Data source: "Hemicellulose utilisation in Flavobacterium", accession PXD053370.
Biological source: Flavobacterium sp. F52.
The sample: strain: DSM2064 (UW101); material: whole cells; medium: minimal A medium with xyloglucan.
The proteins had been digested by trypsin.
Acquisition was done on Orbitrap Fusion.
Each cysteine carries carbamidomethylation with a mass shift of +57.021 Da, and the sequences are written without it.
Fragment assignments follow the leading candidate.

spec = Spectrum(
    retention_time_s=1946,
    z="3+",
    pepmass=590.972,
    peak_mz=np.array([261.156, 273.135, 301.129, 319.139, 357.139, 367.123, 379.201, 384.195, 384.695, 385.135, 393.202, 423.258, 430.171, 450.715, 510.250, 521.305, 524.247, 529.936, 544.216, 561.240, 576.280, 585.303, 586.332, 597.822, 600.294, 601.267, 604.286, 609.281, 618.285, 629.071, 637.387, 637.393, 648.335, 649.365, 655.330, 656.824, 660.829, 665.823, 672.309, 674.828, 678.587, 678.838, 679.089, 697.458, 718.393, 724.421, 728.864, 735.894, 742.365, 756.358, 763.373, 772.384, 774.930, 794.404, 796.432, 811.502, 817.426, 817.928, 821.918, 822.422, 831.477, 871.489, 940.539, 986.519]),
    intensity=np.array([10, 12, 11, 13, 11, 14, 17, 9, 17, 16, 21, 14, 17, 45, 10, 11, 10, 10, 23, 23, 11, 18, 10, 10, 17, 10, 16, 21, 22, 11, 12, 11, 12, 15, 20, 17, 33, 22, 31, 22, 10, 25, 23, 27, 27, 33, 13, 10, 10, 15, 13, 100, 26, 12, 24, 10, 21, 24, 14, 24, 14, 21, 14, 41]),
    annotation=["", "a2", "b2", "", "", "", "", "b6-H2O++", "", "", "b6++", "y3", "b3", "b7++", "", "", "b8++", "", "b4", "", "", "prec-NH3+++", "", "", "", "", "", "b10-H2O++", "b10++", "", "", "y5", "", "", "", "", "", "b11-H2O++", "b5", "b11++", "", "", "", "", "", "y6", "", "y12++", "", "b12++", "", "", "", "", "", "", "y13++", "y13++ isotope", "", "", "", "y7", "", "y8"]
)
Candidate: HYENKLDFSTLYIK, 0.99
Calculated mass: 1769.8988 Da
Cleavages seen: 12 of 13
Observed mass: 1769.894 Da